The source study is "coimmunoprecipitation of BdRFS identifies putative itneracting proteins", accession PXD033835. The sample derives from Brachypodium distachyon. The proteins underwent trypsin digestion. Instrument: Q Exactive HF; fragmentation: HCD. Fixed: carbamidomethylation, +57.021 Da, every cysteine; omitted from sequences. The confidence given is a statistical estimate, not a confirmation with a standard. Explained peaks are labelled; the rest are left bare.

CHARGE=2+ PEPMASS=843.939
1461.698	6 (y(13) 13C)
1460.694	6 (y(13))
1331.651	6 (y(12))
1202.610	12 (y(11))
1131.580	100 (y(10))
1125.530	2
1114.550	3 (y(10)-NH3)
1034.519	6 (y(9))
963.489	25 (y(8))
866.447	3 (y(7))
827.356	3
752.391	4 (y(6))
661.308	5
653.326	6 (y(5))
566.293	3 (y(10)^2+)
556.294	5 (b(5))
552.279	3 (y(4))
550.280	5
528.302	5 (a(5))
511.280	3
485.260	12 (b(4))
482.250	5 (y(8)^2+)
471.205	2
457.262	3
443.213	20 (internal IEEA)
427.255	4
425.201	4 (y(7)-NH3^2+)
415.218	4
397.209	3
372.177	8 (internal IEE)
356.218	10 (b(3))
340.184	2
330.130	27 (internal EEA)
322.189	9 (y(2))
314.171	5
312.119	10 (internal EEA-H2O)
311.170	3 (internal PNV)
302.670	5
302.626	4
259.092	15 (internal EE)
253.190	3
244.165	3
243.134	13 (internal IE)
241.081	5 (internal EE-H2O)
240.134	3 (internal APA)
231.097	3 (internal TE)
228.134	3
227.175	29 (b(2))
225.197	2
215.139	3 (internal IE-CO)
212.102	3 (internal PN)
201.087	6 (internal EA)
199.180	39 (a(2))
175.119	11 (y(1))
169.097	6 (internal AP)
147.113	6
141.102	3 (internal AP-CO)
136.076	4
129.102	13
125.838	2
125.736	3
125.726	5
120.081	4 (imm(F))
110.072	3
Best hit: IIEEAPAPNVTTEFR
Match probability: 99%
Bond coverage: 12 of 14 | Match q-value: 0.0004 | Taxon: Brachypodium distachyon | Measured neutral mass: 1685.863 Da | Residues the ladder does not order: T12-E13